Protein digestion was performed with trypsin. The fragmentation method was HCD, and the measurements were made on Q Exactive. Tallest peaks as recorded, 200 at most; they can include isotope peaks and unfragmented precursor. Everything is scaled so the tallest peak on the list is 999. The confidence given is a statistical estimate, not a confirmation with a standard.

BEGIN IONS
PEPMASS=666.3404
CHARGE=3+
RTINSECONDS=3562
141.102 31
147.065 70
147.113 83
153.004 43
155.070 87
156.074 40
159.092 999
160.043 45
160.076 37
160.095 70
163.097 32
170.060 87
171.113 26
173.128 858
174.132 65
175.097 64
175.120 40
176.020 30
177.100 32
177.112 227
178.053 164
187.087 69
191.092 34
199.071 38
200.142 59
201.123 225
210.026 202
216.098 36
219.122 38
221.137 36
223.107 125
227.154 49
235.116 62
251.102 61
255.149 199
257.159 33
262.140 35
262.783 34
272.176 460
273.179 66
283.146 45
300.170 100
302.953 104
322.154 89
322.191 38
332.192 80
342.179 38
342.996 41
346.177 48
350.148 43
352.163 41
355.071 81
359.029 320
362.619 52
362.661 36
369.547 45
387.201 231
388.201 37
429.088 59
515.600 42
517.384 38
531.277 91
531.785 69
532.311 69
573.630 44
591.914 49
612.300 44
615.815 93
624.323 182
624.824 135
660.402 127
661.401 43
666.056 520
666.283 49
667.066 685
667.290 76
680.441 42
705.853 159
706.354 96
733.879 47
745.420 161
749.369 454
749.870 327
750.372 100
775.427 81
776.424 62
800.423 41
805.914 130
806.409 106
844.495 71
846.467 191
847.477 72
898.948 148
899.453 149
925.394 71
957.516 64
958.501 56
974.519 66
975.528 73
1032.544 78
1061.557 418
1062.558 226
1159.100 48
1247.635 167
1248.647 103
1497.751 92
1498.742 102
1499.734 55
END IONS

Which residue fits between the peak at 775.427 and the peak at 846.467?
Gap of 71.040 observed, consistent with residue mass 71.037 for alanine (A).

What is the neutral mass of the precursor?
The m/z less the proton mass (1.00728), all multiplied by 3, is 1995.999 Da.

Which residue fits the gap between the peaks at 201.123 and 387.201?
The difference is 186.078, which corresponds to tryptophan (W), residue mass 186.079.

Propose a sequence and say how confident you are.
1. SIWISYWSQADKSLGQK	99%

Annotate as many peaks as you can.
y(1) 147.113
y(3) 332.192
y(5) 532.311
y(6) 660.402
y(7) 775.427
y(8) 846.467
y(9) 974.519
y(10) 1061.557
y(10)^2 531.277
y(11) 1247.635
y(11)^2 624.323
y(12)^2 705.853
y(13)^2 749.369
y(14)^2 805.914
y(15)^2 898.948
b(2) 201.123
b(3) 387.201
y(2)-H2O 257.159
y(6)-NH3^2 322.191
y(11)-NH3^2 615.815
a(2) 173.128
internal LG 171.113
internal SQ 216.098
internal SY-CO 223.107
internal SY 251.102
internal IW-CO 272.176
internal IW 300.170
internal YW-CO 322.154
internal YW 350.148
imm W 159.092
imm W M+1 160.095
a(2) M+1 174.132
internal IW-CO M+1 273.179
b(3) M+1 388.201
y(11)^2 M+1 624.824
y(6) M+1 661.401
y(12)^2 M+1 706.354
y(13)^2 M+1 749.870
y(13)^2 M+2 750.372
y(7) M+1 776.424
y(14)^2 M+1 806.409
y(8) M+1 847.477
y(15)^2 M+1 899.453
y(9) M+1 975.528
y(10) M+1 1062.558
y(11) M+1 1248.647

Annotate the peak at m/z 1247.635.
m/z 1247.635 is assigned as y(11), that is, the last 11 residues (WSQADKSLGQK), charge 1+.

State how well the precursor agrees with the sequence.
The theoretical value, m/z 666.3424, yields a relative error of -3.0 ppm.

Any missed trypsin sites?
Yes, 1; the enzyme did not cut after K12.